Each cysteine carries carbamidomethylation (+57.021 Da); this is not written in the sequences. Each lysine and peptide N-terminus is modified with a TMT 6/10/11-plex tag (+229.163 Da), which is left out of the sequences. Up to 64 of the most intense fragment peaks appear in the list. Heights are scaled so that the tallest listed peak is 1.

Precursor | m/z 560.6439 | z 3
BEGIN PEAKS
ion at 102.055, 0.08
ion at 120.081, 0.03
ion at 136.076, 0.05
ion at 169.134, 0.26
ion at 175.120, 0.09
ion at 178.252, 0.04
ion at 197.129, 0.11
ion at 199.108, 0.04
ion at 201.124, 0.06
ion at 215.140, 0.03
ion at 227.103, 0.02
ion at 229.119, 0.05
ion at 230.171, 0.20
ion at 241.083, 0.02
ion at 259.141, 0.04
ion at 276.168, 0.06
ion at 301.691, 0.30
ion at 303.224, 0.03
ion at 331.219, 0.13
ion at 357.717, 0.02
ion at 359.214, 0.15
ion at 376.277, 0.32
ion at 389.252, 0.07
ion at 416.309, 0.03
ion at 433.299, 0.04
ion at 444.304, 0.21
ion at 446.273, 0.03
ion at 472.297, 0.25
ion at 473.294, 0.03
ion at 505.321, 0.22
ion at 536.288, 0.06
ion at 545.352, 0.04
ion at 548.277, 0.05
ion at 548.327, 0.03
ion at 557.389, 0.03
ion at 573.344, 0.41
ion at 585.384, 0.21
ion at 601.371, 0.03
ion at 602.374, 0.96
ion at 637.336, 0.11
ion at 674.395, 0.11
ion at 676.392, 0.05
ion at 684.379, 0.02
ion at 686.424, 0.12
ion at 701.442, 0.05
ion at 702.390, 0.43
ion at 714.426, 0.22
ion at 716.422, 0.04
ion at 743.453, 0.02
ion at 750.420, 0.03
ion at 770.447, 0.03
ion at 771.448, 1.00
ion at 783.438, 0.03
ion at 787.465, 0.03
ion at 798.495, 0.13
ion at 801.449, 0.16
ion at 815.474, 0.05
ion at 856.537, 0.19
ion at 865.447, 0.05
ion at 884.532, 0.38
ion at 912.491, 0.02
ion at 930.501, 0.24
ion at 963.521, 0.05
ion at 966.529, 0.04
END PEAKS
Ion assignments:
mz,ion
175.120,y1+
276.168,y2+
389.252,y3+
536.288,y4+
637.336,y5+
750.420,y6+
865.447,y7+
331.219,b1+
444.304,b2+
573.344,b3+
702.390,b4+
815.474,b5+
930.501,b6+
259.141,y2-NH3+
686.424,y6-CH4SO+
801.449,y7-CH4SO+
684.379,b4-H2O+
912.491,b6-H2O+
303.224,a1+
416.309,a2+
545.352,a3+
674.395,a4+
102.055,immonium E
230.171,cleaved tag
Candidate: TLEELDLTM[+15.9949]LTR
Match confidence: firm, 99%
Mods: oxidation on M9; Mass error: +5.0 ppm; Share of listed intensity explained: 33%; From protein: Histidinol dehydrogenase (hisD, B8FP19); Neutral mass: 1678.910 Da; Order not fixed by the main ion series: none
Probably co-isolated: EILEGIPVPEK, 3+, precursor 561.35. Ions: y1+ 376.277, b2+ 472.297, y2+ 505.321, b3+ 585.384, y3+ 602.374, y4+ 701.442, b4+ 714.426, b5+ 771.448, y5+ 798.495, b6+ 884.532

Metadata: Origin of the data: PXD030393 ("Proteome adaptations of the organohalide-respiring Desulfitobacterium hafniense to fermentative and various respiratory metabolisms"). Sample from Desulfitobacterium hafniense DCB-2. Conditions of this sample: strain: DCB-2; material: cells; extract: OFF-Gel peptide fraction; fraction: 01. The sample was digested using trypsin. The measurements used Orbitrap Fusion Lumos as the mass spectrometer and HCD for fragmentation.